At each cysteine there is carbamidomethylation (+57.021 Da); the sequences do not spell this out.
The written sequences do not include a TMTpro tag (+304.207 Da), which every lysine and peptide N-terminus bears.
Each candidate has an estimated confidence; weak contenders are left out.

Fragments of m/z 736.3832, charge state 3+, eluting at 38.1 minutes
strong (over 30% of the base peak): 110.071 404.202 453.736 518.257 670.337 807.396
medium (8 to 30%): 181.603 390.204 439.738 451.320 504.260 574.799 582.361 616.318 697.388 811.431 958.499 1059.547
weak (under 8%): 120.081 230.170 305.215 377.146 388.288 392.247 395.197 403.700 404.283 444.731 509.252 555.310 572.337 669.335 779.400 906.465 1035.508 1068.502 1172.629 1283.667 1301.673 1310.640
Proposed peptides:
* SYDHVELTFNDMK 99%
Modifications: only the fixed ones | Chemical formula: C86[13C]14H153N19[15N]4O30S | Calculated mass: 2206.1226 Da | Explained intensity: 86% | Protein match: WW domain-binding protein 2 (Wbp2, P97765) | Peptide ends: one end was not made by the enzyme | Residues whose order the peaks leave open: none
Peak annotations:
110.071	imm(H)
120.081	imm(F)
305.215	cleaved tag
377.146	internal-FND
392.247	b1
395.197	b4-H2O^2
404.202	b4^2
444.731	b5-H2O^2
451.320	y1
453.736	b5^2
509.252	b6-H2O^2
518.257	b6^2
555.310	b2
574.799	b7^2
582.361	y2
616.318	b8-H2O^2
670.337	b3
697.388	y3
779.400	a4
807.396	b4
811.431	y4
906.465	b5
958.499	y5
1035.508	b6
1059.547	y6
1172.629	y7
1283.667	y8-H2O
1301.673	y8

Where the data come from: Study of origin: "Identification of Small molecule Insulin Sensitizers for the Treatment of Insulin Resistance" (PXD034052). Sample: Mus musculus. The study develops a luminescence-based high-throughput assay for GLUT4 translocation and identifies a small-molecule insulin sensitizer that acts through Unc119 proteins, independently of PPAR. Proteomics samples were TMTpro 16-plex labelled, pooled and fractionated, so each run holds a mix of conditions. Sample details: multiplex: pooled TMTpro-16plex channels of mixed experimental conditions. The protease used was trypsin. Acquired on Orbitrap Eclipse with HCD.